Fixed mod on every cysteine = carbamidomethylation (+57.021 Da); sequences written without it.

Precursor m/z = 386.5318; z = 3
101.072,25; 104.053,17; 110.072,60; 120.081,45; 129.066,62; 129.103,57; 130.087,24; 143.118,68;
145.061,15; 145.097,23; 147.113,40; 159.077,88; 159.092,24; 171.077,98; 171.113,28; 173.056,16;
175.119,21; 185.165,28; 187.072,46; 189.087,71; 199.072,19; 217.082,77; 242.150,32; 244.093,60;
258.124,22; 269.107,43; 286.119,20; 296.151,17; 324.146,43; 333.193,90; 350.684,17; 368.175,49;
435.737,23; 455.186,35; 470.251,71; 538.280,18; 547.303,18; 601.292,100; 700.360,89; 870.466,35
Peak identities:
y1 +K: 147.113
y2 +W: 333.193
y3 +H: 470.251
y4 +M: 601.292
y5 +V: 700.360
y5^2+: 350.684
y7 +GL: 870.466
y7^2+: 435.737
b2 +TD: 217.082
y1-18: 129.103
y1-17: 130.087
b2-18: 199.072
a2: 189.087
AG-28 internal: 101.072
AG internal: 129.066
GL-28 internal: 143.118
DA-28 internal: 159.077
GL internal: 171.113
DA internal: 187.072
AGL internal: 242.150
DAG internal: 244.093
MH internal: 269.107
HW-28 internal: 296.151
HW internal: 324.146
VMH internal: 368.175
MHW internal: 455.186
immonium M: 104.053
immonium H: 110.072
immonium W: 159.092
Best hit: TDAGLVMHWK
Certainty: very strong
Chemical formula: C52H80N14O14S; Theoretical neutral mass: 1156.5699 Da; Precursor mass error: +3.2 ppm; Explained intensity: 81%; Backbone bonds with an ion: 7 of 9; Order not shown by the fragments: T1-D2, G4-L5

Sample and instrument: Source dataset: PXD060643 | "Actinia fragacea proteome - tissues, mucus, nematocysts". Species sampled: Actinia fragacea. The sample: extract: SDT buffer protein extract, trypsin digest. Enzyme: trypsin. Tandem mass spectra were obtained on Q Exactive HF by means of HCD fragmentation.